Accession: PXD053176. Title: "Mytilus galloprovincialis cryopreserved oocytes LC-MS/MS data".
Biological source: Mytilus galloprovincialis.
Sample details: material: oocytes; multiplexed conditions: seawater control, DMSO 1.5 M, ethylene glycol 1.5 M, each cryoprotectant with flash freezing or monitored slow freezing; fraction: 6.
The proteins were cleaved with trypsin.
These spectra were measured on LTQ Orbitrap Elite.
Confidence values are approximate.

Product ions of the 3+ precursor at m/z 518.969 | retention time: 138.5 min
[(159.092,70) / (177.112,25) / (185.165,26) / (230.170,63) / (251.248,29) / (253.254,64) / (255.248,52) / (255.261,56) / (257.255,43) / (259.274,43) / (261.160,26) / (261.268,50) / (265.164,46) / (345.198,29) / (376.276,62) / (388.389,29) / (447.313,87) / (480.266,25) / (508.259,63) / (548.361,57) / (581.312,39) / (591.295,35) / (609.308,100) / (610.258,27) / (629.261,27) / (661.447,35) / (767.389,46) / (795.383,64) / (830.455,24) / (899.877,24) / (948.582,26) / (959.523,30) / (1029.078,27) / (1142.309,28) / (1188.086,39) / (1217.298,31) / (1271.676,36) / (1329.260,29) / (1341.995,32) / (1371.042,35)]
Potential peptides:
#1 [TMT6plex]-DYTWVITAK[TMT6plex] (confidence 99%)
Formula: C68[13C]8H117N13[15N]2O19 | Bond coverage: 8 of 8 | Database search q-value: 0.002 | Protein match: CSMD (MGAL_10B076815, A0A8B6GEX6) | Taxon: Mytilus galloprovincialis | Order taken from the database: none
Identified fragments: 376.276 [y1] | 447.313 [y2] | 548.361 [y3] | 661.447 [y4] | 345.198 [b1] | 508.259 [b2] | 609.308 [b3] | 795.383 [b4] | 591.295 [b3-H2O] | 480.266 [a2] | 581.312 [a3] | 767.389 [a4] | 159.092 [imm W] | 230.170 [tag ion]